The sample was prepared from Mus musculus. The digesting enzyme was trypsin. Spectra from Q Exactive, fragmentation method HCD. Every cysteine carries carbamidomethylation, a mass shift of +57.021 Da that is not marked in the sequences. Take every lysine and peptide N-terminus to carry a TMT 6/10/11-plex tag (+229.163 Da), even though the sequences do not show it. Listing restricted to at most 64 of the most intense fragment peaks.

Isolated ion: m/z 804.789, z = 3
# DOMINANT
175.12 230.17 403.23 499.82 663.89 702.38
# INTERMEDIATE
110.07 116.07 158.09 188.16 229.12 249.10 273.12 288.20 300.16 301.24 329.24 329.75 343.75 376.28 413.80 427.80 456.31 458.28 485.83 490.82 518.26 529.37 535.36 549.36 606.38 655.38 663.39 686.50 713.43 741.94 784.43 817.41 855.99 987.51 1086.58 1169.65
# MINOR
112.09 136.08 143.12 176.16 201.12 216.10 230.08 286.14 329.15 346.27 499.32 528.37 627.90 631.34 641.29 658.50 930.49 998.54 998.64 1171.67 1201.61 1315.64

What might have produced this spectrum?
VKPAGSVNDVGLDALDLDR, 99%

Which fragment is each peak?
175.12 -> y1 | 403.23 -> y3 | 518.26 -> y4 | 631.34 -> y5 | 702.38 -> y6 | 817.41 -> y7 | 930.49 -> y8 | 987.51 -> y9 | 1086.58 -> y10 | 1201.61 -> y11 | 1315.64 -> y12 | 329.24 -> b1 | 686.50 -> b2 | 343.75 -> b2(2+) | 427.80 -> b4(2+) | 456.31 -> b5(2+) | 998.64 -> b6 | 499.82 -> b6(2+) | 549.36 -> b7(2+) | 606.38 -> b8(2+) | 663.89 -> b9(2+) | 713.43 -> b10(2+) | 741.94 -> b11(2+) | 855.99 -> b13(2+) | 158.09 -> y1-NH3 | 273.12 -> y2-NH3 | 490.82 -> b6-H2O(2+) | 655.38 -> b9-NH3(2+) | 301.24 -> a1 | 658.50 -> a2 | 201.12 -> LD-CO internal | 216.10 -> AGS internal | 229.12 -> LD internal | 230.08 -> ND internal | 286.14 -> GLD internal | 300.16 -> LDA internal | 329.15 -> VND internal | 112.09 -> R-NH3 immonium | 230.17 -> tag ion

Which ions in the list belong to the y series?
y1, y3, y4, y5, y6, y7, y8, y9, y10, y11 and y12.

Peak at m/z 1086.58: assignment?
m/z 1086.58 is identified as y10, representing the last 10 residues (VGLDALDLDR), charge 1+.